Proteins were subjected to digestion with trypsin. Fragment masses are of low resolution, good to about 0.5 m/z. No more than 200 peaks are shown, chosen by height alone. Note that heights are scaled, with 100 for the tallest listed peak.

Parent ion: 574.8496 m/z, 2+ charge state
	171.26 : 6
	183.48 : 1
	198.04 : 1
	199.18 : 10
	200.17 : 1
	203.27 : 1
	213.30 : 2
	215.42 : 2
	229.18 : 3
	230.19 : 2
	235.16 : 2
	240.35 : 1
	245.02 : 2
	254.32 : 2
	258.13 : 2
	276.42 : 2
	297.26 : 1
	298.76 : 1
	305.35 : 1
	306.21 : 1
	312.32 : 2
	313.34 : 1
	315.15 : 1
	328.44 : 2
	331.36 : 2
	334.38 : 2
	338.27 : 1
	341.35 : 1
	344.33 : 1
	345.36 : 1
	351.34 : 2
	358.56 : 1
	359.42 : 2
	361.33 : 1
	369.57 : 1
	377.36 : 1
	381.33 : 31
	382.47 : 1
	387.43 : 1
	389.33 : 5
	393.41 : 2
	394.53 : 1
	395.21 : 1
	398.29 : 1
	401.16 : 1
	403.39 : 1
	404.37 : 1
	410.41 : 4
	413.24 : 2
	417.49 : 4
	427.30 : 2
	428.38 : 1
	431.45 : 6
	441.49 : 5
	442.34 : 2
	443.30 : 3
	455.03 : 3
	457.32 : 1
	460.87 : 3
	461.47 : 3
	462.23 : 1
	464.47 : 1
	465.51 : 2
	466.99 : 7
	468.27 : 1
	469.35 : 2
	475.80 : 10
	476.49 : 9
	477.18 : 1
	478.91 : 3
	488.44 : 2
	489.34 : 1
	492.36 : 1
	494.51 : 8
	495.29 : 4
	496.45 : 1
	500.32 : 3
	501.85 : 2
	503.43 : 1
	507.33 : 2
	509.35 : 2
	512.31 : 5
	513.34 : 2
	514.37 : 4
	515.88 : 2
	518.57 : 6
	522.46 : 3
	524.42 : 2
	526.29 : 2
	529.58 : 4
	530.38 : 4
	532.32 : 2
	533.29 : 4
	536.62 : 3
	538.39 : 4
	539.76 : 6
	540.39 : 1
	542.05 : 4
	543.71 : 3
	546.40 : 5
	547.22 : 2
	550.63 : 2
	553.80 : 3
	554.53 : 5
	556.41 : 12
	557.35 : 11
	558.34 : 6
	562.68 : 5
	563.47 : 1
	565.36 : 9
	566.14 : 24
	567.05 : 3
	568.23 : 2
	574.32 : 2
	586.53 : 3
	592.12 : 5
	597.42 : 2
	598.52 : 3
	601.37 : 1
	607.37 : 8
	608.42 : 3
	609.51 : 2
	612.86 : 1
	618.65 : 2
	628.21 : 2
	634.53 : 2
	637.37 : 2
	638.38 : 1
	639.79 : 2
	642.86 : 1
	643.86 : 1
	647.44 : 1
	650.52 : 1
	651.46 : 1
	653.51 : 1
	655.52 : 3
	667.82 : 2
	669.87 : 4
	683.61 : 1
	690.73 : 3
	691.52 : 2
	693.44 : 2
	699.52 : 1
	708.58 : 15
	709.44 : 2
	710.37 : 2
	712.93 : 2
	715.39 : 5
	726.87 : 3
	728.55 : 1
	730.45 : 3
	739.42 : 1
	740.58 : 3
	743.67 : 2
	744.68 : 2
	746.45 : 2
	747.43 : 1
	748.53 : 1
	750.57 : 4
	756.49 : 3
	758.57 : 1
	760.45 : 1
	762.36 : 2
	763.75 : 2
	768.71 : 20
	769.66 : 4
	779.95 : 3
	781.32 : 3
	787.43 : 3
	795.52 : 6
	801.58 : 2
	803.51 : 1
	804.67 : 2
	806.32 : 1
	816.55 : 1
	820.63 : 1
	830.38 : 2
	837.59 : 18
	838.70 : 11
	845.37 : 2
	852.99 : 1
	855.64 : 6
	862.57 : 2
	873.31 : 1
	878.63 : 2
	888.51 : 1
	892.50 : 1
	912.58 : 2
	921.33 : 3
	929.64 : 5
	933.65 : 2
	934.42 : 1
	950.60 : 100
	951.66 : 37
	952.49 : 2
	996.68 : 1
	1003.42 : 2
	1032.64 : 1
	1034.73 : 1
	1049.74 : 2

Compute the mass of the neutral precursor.
It is 1147.685 Da, since (m/z − 1.00728) × 2 gives that value.

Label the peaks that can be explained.
m/z 171.26: a2
m/z 199.18: b2
m/z 312.32: b3
m/z 381.33: y3
m/z 382.47: y3 M+1
m/z 441.49: b4
m/z 442.34: b4 M+1
m/z 475.80: y8(2+)
m/z 494.51: y4
m/z 524.42: b5-H2O
m/z 566.14: precursor-H2O(2+)
m/z 655.52: b6
m/z 708.58: y6
m/z 709.44: y6 M+1
m/z 750.57: b7-H2O
m/z 768.71: b7
m/z 769.66: b7 M+1
m/z 837.59: y7
m/z 838.70: y7 M+1
m/z 855.64: b8
m/z 950.60: y8
m/z 951.66: y8 M+1
m/z 1049.74: y9

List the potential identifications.
1. VVLETLLSFK, 99%